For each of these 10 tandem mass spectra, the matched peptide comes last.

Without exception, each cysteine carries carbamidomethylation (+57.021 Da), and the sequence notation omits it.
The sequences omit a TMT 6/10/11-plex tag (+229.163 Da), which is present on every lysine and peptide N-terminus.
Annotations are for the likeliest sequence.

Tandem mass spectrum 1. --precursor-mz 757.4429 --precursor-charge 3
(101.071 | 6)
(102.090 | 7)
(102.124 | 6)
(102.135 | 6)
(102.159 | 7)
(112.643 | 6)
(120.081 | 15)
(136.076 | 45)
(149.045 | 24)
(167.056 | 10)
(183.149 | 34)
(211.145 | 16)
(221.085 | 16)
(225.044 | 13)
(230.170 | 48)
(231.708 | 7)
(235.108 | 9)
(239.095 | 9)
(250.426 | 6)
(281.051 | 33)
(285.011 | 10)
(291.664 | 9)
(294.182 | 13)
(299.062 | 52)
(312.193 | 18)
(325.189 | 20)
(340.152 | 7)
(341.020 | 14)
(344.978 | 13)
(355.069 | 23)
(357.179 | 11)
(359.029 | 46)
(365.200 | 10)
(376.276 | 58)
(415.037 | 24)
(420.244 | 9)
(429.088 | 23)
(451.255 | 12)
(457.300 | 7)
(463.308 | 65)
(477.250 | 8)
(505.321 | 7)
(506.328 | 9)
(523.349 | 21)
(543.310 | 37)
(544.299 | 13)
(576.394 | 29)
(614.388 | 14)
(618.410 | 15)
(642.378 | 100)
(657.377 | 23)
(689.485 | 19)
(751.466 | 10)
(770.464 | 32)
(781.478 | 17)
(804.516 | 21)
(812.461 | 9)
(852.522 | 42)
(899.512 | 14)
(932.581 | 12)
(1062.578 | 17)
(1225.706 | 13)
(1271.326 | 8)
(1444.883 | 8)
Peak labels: y1 +K = 376.276, y2 +S = 463.308, y3 +I = 576.394, y4 +L = 689.485, y5 +D = 804.516, b3 +QGQ = 543.310, b4 +V = 642.378, b6 +PL = 852.522, a4 = 614.388, int(QVP) = 325.189, int(LQD) = 357.179, immonium Q = 101.071, tag ion = 230.170
Top candidate: QGQVPLNSTALQDLISK - confident, 99%
Observed mass: 2269.307 Da

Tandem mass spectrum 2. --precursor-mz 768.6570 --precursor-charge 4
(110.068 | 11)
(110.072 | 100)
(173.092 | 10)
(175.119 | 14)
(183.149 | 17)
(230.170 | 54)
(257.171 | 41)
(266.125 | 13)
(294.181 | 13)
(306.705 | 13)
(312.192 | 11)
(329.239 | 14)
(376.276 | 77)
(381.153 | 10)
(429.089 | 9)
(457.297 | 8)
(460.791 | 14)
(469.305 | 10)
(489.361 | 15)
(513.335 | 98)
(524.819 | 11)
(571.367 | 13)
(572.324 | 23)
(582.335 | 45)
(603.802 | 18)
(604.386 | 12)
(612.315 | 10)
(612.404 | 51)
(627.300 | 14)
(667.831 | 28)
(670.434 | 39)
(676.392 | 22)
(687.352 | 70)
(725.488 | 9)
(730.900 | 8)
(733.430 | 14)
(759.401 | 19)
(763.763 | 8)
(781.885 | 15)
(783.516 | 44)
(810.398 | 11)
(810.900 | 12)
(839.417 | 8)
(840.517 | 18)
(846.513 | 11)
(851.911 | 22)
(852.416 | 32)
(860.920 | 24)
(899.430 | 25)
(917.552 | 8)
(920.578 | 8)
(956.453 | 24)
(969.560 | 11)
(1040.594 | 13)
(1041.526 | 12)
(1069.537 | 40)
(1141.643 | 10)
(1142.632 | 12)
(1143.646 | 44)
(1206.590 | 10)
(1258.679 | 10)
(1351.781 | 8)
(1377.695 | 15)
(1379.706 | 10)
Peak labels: y1 +K = 376.276, y2 +H = 513.335, y2++ = 257.171, y3 +V = 612.404, y3++ = 306.705, y4 +I = 725.488, y5 +D = 840.517, y6 +E = 969.560, y7 +A = 1040.594, y8 +T = 1141.643, y10 +PL = 1351.781, y10++ = 676.392, b1 +V = 329.239, b2 +Q = 457.297, b3 +D = 572.324, b4 +D = 687.352, b6 +PD = 899.430, b7 +G = 956.453, b8 +L = 1069.537, b9 +H = 1206.590, b9++ = 603.802, b10++ +Q = 667.831, b12++ +LD = 781.885, b13++ +G = 810.398, b14++ +T = 860.920, b14-H2O++ = 851.911, int(TA) = 173.092, int(HQ) = 266.125, int(TPL-H2O) = 294.181, int(TPL) = 312.192, int(PLTAED) = 627.300, immonium H = 110.072, tag ion = 230.170, b13++ isotope = 810.900, b14-H2O++ isotope = 852.416
Top candidate: VQDDPDGLHQLDGTPLTAEDIVHK - confident, 99%
Observed mass: 3070.599 Da

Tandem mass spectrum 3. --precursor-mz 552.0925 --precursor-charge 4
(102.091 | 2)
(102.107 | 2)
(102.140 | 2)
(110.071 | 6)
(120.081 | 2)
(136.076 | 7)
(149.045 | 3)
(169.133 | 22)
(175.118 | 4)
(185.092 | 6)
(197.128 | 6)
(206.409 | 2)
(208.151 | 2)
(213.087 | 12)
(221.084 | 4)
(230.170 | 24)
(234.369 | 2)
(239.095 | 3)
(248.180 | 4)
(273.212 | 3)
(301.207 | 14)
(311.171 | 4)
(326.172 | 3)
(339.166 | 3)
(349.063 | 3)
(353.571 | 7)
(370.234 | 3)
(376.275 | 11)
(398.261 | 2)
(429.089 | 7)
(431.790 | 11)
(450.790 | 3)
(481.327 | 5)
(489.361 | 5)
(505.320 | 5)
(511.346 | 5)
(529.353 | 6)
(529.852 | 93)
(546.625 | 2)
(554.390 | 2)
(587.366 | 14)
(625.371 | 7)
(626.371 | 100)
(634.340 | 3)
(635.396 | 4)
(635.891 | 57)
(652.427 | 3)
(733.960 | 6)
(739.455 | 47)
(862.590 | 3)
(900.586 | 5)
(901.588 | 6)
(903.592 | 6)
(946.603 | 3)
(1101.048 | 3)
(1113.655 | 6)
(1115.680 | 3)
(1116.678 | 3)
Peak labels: y1 +K = 376.275, y2 +E = 505.320, y3++ +K = 431.790, y4++ +V = 481.327, y5++ +P = 529.852, y5+++ = 353.571, y6++ +D = 587.366, y7++ +P = 635.891, y9++ +PV = 733.960, b1 +A = 301.207, b2 +P = 398.261, b3 +L = 511.346, b4 +D = 626.371, b5 +I = 739.455, a1 = 273.212, int(PV-CO) = 169.133, int(PD-CO) = 185.092, int(PV) = 197.128, int(PD) = 213.087, int(PLD) = 326.172, int(PVK) = 554.390, tag ion = 230.170
Top candidate: APLDIPVPDPVKEK - confident, 99%
Observed mass: 2204.341 Da

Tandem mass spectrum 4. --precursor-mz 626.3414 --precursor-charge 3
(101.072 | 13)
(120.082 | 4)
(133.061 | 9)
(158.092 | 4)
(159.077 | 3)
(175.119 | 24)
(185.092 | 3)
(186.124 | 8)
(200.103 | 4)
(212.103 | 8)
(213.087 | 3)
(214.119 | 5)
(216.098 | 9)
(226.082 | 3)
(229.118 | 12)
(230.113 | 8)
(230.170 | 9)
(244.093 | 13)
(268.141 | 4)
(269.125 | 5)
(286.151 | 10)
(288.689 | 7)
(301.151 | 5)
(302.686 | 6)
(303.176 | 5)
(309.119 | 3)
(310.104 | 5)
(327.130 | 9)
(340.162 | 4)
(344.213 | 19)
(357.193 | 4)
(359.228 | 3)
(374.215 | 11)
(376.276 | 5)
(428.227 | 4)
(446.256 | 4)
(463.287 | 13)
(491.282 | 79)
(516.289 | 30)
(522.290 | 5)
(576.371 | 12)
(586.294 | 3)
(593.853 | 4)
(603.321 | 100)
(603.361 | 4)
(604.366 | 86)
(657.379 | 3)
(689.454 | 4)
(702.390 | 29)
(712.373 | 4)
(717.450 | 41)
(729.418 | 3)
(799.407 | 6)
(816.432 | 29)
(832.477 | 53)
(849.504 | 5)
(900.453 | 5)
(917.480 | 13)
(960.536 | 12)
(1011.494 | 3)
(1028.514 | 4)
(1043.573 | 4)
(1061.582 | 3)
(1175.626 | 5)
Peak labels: y1 +R = 175.119, y2 +Q = 303.176, y3 +A = 374.215, y5 +AA = 516.289, y6 +S = 603.321, y7 +V = 702.390, y8 +N = 816.432, y9 +T = 917.480, b1 +N = 344.213, b2 +F = 491.282, b3 +I = 604.366, b4 +L = 717.450, b5 +D = 832.477, b6 +Q = 960.536, b7 +T = 1061.582, b8 +N = 1175.626, y1-NH3 = 158.092, y2-NH3 = 286.151, y4-NH3 = 428.227, y6-NH3 = 586.294, y8-NH3 = 799.407, y9-NH3 = 900.453, y10-NH3 = 1028.514, b7-H2O = 1043.573, a2 = 463.287, a3 = 576.371, a4 = 689.454, int(SA) = 159.077, int(NV-CO) = 186.124, int(AQ) = 200.103, int(QT-H2O) = 212.103, int(NV) = 214.119, int(TN) = 216.098, int(LD) = 229.118, int(QT) = 230.113, int(DQ) = 244.093, int(NVS) = 301.151, immonium Q = 101.072, immonium F = 120.082, tag ion = 230.170
Top candidate: NFILDQTNVSAAAQR - confident, 99%
Observed mass: 1876.002 Da

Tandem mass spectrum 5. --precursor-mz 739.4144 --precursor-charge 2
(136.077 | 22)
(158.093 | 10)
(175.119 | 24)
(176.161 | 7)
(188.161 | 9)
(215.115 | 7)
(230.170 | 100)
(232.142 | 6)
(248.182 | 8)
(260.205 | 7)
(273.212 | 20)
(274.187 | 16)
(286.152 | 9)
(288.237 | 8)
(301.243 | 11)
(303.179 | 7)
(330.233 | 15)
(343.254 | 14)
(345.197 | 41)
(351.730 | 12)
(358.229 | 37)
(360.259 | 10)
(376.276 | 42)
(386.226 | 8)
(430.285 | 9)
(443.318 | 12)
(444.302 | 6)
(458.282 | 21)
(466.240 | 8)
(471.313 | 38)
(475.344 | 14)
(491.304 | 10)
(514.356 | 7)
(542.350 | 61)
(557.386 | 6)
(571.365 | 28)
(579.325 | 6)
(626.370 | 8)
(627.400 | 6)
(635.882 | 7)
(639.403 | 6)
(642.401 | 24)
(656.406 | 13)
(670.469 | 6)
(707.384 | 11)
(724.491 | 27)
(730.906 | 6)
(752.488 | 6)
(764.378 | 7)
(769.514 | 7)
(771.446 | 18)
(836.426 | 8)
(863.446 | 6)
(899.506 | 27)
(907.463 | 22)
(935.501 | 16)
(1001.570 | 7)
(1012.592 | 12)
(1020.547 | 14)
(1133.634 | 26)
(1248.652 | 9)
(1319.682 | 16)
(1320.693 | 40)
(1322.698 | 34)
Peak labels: y1 +R = 175.119, y2 +G = 232.142, y3 +A = 303.179, y4 +Y = 466.240, y5 +L = 579.325, y6 +Q = 707.384, y7 +E = 836.426, y8 +A = 907.463, y9 +L = 1020.547, y10 +L = 1133.634, b1 +D = 345.197, b2 +L = 458.282, b3 +L = 571.365, b4 +A = 642.401, b5 +E = 771.446, b6 +Q = 899.506, b7 +L = 1012.592, y1-NH3 = 158.093, y2-NH3 = 215.115, y3-NH3 = 286.152, a2 = 430.285, precursor-NH3++ = 730.906, immonium Y = 136.077, tag ion = 230.170
Top candidate: DLLAEQLYAGR - confident, 99%
Observed mass: 1476.814 Da

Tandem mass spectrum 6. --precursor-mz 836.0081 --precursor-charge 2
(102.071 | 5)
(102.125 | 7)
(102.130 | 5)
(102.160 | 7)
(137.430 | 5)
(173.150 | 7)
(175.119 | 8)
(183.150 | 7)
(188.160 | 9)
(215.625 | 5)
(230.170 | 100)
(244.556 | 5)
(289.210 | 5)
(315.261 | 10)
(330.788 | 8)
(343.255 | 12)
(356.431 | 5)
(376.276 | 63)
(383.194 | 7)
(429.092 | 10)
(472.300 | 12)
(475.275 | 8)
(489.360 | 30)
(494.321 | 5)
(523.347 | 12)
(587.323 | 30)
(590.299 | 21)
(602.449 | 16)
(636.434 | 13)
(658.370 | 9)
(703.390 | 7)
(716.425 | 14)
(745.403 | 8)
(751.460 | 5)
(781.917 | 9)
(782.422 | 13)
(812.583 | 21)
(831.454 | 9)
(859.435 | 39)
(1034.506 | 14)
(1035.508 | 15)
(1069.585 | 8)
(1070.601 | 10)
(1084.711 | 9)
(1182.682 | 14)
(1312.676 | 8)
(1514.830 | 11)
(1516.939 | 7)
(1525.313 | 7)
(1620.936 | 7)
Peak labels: y1 +K = 376.276, y2 +L = 489.360, y3 +L = 602.449, y5 +PL = 812.583, y8 +ASN = 1084.711, b1 +I = 343.255, b2 +E = 472.300, b3 +D = 587.323, b4 +A = 658.370, b5 +S = 745.403, b6 +N = 859.435, b8 +PL = 1069.585, y9-NH3 = 1182.682, a1 = 315.261, tag ion = 230.170
Top candidate: IEDASNPLLLK - confident, 99%
Observed mass: 1670.002 Da

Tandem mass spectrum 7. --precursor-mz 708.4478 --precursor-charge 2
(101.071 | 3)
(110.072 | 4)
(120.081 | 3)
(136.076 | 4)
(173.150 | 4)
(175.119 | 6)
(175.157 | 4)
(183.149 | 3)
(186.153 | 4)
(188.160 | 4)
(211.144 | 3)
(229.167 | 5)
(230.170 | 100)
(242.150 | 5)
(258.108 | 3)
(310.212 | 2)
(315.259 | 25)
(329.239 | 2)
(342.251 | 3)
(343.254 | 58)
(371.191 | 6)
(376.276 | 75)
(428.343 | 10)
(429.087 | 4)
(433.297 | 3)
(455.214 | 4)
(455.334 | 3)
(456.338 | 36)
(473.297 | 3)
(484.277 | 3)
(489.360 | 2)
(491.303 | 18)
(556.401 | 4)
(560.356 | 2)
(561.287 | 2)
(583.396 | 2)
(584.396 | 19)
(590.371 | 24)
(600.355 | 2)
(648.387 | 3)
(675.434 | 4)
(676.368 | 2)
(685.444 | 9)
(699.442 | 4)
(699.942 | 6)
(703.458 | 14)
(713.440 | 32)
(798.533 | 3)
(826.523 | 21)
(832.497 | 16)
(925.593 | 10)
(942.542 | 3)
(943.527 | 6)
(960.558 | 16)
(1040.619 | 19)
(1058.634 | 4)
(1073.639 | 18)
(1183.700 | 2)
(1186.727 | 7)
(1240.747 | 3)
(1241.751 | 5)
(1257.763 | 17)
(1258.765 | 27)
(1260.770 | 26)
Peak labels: y1 +K = 376.276, y2 +D = 491.303, y3 +V = 590.371, y4 +I = 703.458, y5 +E = 832.497, y6 +Q = 960.558, y7 +I = 1073.639, b1 +L = 343.254, b2 +I = 456.338, b3 +Q = 584.396, b4 +E = 713.440, b5 +I = 826.523, b6 +V = 925.593, b7 +D = 1040.619, y2-H2O = 473.297, y4-H2O = 685.444, y6-H2O = 942.542, y6-NH3 = 943.527, a1 = 315.259, a2 = 428.343, a3 = 556.401, a5 = 798.533, precursor-H2O++ = 699.442, int(IQ) = 242.150, int(QE) = 258.108, int(IQE) = 371.191, int(IQEI) = 484.277, immonium Q = 101.071, tag ion = 230.170, precursor-H2O++ isotope = 699.942
Top candidate: LIQEIVDK - confident, 99%
Observed mass: 1414.881 Da

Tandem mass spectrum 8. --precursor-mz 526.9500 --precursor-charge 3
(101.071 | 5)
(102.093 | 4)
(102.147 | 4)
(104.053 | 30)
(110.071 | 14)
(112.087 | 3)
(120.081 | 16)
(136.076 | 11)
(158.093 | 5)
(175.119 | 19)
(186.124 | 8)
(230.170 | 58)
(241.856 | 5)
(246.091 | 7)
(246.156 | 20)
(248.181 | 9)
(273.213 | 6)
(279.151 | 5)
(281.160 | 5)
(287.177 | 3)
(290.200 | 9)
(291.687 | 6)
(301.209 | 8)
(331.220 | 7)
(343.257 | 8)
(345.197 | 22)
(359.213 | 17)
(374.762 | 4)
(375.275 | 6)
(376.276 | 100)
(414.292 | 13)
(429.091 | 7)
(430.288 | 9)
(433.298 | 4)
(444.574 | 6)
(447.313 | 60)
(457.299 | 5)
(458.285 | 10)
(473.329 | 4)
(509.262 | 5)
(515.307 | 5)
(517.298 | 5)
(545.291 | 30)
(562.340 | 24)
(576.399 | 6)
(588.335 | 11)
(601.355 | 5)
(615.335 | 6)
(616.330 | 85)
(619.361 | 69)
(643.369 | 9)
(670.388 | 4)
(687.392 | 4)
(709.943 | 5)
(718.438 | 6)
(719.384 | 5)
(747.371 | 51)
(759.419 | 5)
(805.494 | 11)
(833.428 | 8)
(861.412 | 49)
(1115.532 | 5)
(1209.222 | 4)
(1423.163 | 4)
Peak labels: y1 +K = 376.276, y2 +A = 447.313, y3 +D = 562.340, y4 +G = 619.361, b1 +E = 359.213, b2 +W = 545.291, b3 +A = 616.330, b4 +M = 747.371, b5 +N = 861.412, y2-NH3 = 430.288, y4-H2O = 601.355, y8-NH3++ = 509.262, a1 = 331.220, a2 = 517.298, a3 = 588.335, int(MN) = 246.091, immonium M = 104.053, tag ion = 230.170
Top candidate: EWAMNVGDAK - confident, 99%
Observed mass: 1577.828 Da

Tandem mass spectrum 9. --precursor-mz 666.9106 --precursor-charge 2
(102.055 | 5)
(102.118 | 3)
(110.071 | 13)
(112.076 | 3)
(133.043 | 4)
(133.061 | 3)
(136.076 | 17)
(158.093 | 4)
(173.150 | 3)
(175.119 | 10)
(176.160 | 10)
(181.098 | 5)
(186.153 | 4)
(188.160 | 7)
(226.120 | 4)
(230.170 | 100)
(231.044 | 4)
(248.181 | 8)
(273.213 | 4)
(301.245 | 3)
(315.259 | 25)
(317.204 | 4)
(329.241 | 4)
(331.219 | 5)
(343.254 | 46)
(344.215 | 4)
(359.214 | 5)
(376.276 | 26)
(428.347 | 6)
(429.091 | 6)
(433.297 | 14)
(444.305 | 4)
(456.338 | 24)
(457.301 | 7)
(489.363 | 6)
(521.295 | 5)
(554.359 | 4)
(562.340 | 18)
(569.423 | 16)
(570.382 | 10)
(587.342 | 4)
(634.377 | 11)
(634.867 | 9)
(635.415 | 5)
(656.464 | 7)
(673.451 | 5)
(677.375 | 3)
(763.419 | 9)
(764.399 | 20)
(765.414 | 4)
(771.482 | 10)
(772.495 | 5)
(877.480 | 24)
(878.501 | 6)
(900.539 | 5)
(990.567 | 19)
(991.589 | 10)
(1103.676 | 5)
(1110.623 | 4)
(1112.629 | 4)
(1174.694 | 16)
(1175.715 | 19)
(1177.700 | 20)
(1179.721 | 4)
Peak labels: y1 +K = 376.276, y2 +G = 433.297, y3 +E = 562.340, y5 +SD = 764.399, y6 +L = 877.480, y7 +I = 990.567, b1 +I = 343.254, b2 +I = 456.338, b3 +L = 569.423, b5 +SD = 771.482, a1 = 315.259, a2 = 428.347, immonium E = 102.055, tag ion = 230.170
Top candidate: IILSDEGK - confident, 99%
Observed mass: 1331.807 Da

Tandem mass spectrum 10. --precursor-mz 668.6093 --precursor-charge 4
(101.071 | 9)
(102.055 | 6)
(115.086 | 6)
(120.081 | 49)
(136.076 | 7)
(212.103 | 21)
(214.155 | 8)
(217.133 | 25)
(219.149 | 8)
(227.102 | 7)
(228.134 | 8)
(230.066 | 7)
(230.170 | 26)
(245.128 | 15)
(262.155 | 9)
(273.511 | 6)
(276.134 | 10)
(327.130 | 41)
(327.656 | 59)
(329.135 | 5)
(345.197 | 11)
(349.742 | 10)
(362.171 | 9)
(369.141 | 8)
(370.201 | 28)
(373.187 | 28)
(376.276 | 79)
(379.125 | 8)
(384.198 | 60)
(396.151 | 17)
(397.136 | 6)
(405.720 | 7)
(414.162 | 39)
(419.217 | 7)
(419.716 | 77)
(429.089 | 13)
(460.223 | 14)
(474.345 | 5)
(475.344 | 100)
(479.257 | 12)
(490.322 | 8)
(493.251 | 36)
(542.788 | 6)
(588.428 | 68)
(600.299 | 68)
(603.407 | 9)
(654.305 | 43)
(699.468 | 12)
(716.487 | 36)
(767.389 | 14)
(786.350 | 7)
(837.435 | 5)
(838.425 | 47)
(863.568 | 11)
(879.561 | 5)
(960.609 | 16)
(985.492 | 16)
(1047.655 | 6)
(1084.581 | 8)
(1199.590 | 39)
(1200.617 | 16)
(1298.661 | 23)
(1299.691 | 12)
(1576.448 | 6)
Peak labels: y1 +K = 376.276, y2 +V = 475.344, y3 +I = 588.428, y4 +Q = 716.487, y6 +PF = 960.609, b1 +D = 345.197, b4 +HGD = 654.305, b4++ = 327.656, b5 +L = 767.389, b5++ = 384.198, b6 +A = 838.425, b6++ = 419.716, b7 +F = 985.492, b7++ = 493.251, b8++ +V = 542.788, b9 +D = 1199.590, b9++ = 600.299, b10 +V = 1298.661, y4-NH3 = 699.468, int(PN) = 212.103, int(PF-CO) = 217.133, int(PF) = 245.128, int(FQ) = 276.134, int(PND) = 327.130, int(FVD) = 362.171, int(PFQ) = 373.187, int(PNDS) = 414.162, immonium Q = 101.071, immonium F = 120.081, tag ion = 230.170
Top candidate: DHGDLAFVDVPNDSPFQIVK - confident, 99%
Observed mass: 2670.408 Da

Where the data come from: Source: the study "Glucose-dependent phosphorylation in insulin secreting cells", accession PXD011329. Organism: Rattus norvegicus. The study asks how glucose stimulation changes protein phosphorylation and kinase activity over time in insulin-secreting rat beta-cells. INS-1E cells were exposed to high glucose (16.7 mM) or kept at low glucose (2.5 mM) for 5, 30 and 60 min. Samples were TMT10plex-multiplexed, so each run holds several conditions, and both phospho-enriched and non-enriched fractions were analysed. enzyme=trypsin. Instrument = LTQ Orbitrap Elite.